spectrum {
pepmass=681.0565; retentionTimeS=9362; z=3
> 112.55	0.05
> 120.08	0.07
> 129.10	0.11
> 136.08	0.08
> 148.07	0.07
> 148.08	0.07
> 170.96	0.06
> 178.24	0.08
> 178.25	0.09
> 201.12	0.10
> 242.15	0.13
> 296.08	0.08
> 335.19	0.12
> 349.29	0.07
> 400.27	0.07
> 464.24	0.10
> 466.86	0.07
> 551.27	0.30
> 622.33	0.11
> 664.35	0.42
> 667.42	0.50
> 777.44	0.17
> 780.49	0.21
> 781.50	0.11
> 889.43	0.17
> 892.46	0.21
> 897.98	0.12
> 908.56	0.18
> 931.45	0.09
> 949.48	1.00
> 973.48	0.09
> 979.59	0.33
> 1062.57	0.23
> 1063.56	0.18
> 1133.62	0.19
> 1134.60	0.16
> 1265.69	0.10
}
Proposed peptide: KAPSLGLIQALGDILSESTK
Probability: 99%
Modifications: none; Molecular formula: C90H157N23O30; Precursor error: +0.5 ppm; Explained intensity: 67%; Cleavages seen: 10 of 19; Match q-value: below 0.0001; Protein: Probable V-type proton ATPase subunit H 2 (vha-15, Q22494); Protein positions: 246-265; Measured neutral mass: 2040.148 Da
Matched peaks: y1-H2O 129.10; int(SL) 201.12; int(IQ) 242.15; y3 335.19; y4 464.24; y5 551.27; y12-H2O(2+) 622.33; y6 664.35; b7 667.42; y7 777.44; y8 892.46; b9 908.56; y9 949.48; b10 979.59; y10 1062.57; y11 1133.62

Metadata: Species of origin: Caenorhabditis elegans. Sample conditions: material: whole body; genotype: wild type; treatment: Escherichia coli OP50 (control); time: 12 h post L4 (young adult); medium: peptone-free medium plates. Cleavage enzyme: trypsin. For these measurements the instrument was Orbitrap Fusion Lumos and fragmentation was done by HCD.